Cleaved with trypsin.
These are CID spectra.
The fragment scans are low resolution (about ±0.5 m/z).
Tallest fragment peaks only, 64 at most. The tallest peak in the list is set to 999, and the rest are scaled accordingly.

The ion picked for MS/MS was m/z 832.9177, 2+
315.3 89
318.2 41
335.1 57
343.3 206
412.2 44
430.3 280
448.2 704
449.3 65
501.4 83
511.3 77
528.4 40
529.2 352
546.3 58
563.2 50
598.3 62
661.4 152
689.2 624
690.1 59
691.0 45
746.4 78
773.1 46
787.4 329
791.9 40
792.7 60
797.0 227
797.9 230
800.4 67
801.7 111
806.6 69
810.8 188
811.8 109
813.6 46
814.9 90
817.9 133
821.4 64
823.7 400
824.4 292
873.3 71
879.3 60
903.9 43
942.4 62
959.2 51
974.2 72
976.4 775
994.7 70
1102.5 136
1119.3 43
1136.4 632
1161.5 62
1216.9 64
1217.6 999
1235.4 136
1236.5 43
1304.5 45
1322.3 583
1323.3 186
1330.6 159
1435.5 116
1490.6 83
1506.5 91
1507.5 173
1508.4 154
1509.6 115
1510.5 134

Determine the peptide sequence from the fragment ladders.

Neutral precursor mass: 1663.821 Da, from m/z 832.9177 at charge 2+.

y series, read from the C-terminus, beginning at water plus a proton (19.018):
y2 335.1: +316.1 = a gap that may be C(+57.02) + R (this step gives no order)
y3 448.2: +113.1 = L/I
y4 563.2: +115.0 = D
y 879.3: +316.1 = a gap that may be C(+57.02) + R (this step gives no order)
y 976.4: +97.1 = P
y 1136.4: +160.0 = C(+57.02)
y 1235.4: +99.0 = V
y 1322.3: +86.9 = S
Taking the last y ion from MH+ leaves 342.5 = L/I with the terminal +229.16

b-ion series, N-terminus onward, starting at 1.007 (a proton):
b1 343.3: +342.3 = L/I with the terminal +229.16
b2 430.3: +87.0 = S
b3 529.2: +98.9 = V
b4 689.2: +160.0 = C(+57.02)
b6 873.3: +184.1 = a gap that may be A + L/I, or P + S (this step gives no order)
b8 1102.5: +229.2 = a gap that may be D + N, or Q + T (this step gives no order)
b9 1217.6: +115.1 = D
b10 1330.6: +113.0 = L/I
b11 1490.6: +160.0 = C(+57.02)
Subtracting water and the last b ion from MH+: 156.2 = R

The complement of y 879.3 lies 86.8 from b 873.3: S

These steps get as far as [+229.1629]-LSVC[+57.0215]PS[229.2 Da]DLC[+57.0215]R, leaving the gaps open. L is written for L/I.

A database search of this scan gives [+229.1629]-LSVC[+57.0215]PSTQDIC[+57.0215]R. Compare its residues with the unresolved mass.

229.2 Da is TQ, whose residues add up to 229.106.
Total: 1663.822 Da calculated, 1663.821 Da from the precursor.

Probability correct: 99%
Peaks accounted for:
a1	315.3
y2-NH3	318.2
y2	335.1
b1	343.3
b2-H2O	412.2
b2	430.3
y3	448.2
y3 13C	449.3
a3	501.4
b3-H2O	511.3
b3	529.2
y4-NH3	546.3
y4	563.2
a4	661.4
b4	689.2
b4 13C	690.1
precursor-H2O 2+	823.7
b6	873.3
y7	879.3
y8	976.4
b8	1102.5
y9	1136.4
b9	1217.6
y10	1235.4
y10 13C	1236.5
y11-H2O	1304.5
y11	1322.3
y11 13C	1323.3
b10	1330.6
b11	1490.6